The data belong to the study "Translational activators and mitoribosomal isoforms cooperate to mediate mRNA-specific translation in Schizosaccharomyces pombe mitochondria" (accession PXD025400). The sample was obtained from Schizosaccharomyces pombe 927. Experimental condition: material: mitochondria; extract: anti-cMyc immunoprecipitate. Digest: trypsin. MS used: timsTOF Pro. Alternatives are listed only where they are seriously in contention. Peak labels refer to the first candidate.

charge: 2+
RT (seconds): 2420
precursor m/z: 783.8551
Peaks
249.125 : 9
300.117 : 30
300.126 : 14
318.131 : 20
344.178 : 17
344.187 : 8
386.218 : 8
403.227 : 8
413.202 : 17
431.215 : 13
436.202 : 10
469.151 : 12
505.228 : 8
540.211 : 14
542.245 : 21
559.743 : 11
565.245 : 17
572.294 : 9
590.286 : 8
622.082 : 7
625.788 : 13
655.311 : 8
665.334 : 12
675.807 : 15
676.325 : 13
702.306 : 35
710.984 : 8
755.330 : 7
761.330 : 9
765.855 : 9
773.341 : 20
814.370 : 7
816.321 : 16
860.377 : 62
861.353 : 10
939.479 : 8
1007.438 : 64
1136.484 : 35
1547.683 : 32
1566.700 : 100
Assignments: 1007.438 (y9); 860.377 (y8); 702.306 (y6); 1136.484 (y10); 300.117 (b3-H2O); 542.245 (b5-H2O); 773.341 (y7); 318.131 (b3); 565.245 (y5); 413.202 (b4-H2O); 344.178 (int ETI); 675.807 (y12^2+); 431.215 (b4); 559.743 (y10-H2O^2+); 436.202 (y4); 755.330 (y7-H2O)
Possible identities:
* SETIEFSAHEDSSK	high
Chemical formula: C65H99N17O28 | Monoisotopic mass: 1565.6845 Da | Cleavages seen: 9 of 13 | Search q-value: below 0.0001 | Measured neutral mass: 1565.696 Da